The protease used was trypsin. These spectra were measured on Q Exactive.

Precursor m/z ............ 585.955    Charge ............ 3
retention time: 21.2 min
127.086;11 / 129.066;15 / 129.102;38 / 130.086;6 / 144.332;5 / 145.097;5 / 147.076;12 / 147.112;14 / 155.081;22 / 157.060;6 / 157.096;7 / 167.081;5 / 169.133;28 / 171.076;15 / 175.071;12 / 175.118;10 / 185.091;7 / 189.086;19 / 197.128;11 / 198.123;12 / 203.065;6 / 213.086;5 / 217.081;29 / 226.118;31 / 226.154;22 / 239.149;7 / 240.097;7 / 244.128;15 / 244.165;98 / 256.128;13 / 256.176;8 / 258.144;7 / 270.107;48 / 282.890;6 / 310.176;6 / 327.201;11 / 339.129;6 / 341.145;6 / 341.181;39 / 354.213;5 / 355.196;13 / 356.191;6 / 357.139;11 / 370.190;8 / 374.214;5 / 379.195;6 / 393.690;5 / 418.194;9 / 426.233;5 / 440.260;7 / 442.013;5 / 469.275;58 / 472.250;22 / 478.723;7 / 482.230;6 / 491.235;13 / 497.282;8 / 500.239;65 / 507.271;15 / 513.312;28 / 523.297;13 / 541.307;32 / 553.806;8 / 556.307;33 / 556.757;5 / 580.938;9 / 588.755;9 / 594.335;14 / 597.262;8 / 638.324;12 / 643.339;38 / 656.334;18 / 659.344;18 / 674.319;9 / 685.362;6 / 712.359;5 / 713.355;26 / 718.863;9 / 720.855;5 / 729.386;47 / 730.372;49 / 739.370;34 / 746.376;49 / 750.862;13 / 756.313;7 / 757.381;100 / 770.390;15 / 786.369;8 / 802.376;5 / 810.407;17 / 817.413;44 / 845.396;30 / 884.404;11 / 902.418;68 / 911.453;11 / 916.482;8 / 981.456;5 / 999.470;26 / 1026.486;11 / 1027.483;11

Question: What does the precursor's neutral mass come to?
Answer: 1754.843 Da, which is the difference m/z − 1.00728 multiplied by 3.

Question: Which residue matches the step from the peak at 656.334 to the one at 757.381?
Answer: It works out to 101.047, which fits threonine (T) (residue mass 101.048).

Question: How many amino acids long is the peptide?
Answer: It has 17 residues.

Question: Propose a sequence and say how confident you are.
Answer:
1. TDVRPSTPGDSSSPQPK (confidence 99%)

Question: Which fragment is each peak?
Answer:
- b7, 757.381
- y2, 244.165
- y9, 902.418
- y10^2, 500.239
- y4, 469.275
- y7, 730.372
- int PGD, 270.107
- a7, 729.386
- y6, 643.339
- y1-H2O, 129.102
- b7-H2O, 739.370
- y5, 556.307
- int PQ, 226.118
- y8, 845.396
- b2, 217.081
- y10, 999.470
- int PG, 155.081
- b4, 472.250
- y2-H2O, 226.154
- a2, 189.086
- b6, 656.334
- y15^2, 770.390
- y1, 147.112
- y3-NH3, 355.196
- y10-H2O^2, 491.235
- int SS-CO, 147.076
- b6-H2O, 638.324
- int SS, 175.071
- int PQ-CO, 198.123
- int PGDS, 357.139
- y9-H2O, 884.404
- int PG-CO, 127.086
- b10+i, 1027.483
- b9, 911.453
- b10, 1026.486
- b7-H2O^2, 370.190
- int VR, 256.176
- int PS, 185.091
- int PS-CO, 157.096
- int VRPS, 440.260
- y1-NH3, 130.086
- int DS, 203.065
- int SS-H2O, 157.060
- b7^2, 379.195
- int PS-H2O, 167.081
- y7-H2O, 712.359
- y14^2, 720.855
- y10-H2O, 981.456
- y3-H2O, 354.213
Another precursor seems to contribute: TGPVASGSAAPTR (2+), giving y1 175.118, b3 256.128, b5 426.233, y7 659.344, y8 746.376, y9 817.413, y10 916.482